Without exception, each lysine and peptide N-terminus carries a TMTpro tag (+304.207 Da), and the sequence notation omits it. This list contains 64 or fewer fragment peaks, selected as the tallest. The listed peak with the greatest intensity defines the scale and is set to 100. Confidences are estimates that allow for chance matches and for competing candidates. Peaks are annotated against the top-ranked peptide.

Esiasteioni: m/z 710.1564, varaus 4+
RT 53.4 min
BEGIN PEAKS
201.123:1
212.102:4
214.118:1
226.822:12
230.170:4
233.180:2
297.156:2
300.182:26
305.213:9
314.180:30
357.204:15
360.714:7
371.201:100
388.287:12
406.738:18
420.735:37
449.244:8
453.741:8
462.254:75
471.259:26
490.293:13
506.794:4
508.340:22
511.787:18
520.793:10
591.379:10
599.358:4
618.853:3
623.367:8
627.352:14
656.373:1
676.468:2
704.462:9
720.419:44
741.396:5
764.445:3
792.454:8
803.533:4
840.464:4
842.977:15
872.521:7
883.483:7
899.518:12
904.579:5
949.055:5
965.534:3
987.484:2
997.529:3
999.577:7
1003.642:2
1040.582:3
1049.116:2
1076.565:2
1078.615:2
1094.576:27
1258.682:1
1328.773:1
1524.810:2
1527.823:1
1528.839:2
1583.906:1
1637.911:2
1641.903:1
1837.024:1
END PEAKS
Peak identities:
508.340 → y2 +GK
623.367 → y3 +D
720.419 → y4 +P
360.714 → y4++
883.483 → y5 +Y
997.529 → y6 +N
1094.576 → y7 +P
1583.906 → y9 +GK
792.454 → y9++
842.977 → y10++ +T
899.518 → y11++ +L
949.055 → y12++ +V
999.577 → y13++ +T
1049.116 → y14++ +V
490.293 → b2 +QG
627.352 → b3 +H
314.180 → b3++
741.396 → b4 +N
371.201 → b4++
840.464 → b5 +V
420.735 → b5++
471.259 → b6++ +T
1040.582 → b7 +V
520.793 → b7++
656.373 → b10++ +LTG
872.521 → b11++ +K
1076.565 → y7-H2O
462.254 → b6-H2O++
511.787 → b7-H2O++
618.853 → b9-H2O++
599.358 → a3
201.123 → internal VT
212.102 → internal PN
214.118 → internal NV
591.379 → internal TGK
704.462 → internal LTGK
305.213 → tag ion
What it could be:
#1 QGHNVTVLTGKPNYPDGK - confident, 99%
PTMs: only the fixed ones
Monoisotopic mass: 2836.6017 Da
Share of listed intensity explained: 79%
Bond coverage: 15 of 17
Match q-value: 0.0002
Species: Bdellovibrio bacteriovorus
Residues whose order the peaks leave open: Q1-G2, G17-K18

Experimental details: The specimen is from Bdellovibrio bacteriovorus HD100. Recorded for this sample: strain: HD100 and K-12 MG1655; material: cell pellet; genotype: wild type; medium: Ca/HEPES buffer. Digest: trypsin. For these measurements the instrument was Orbitrap Fusion Lumos.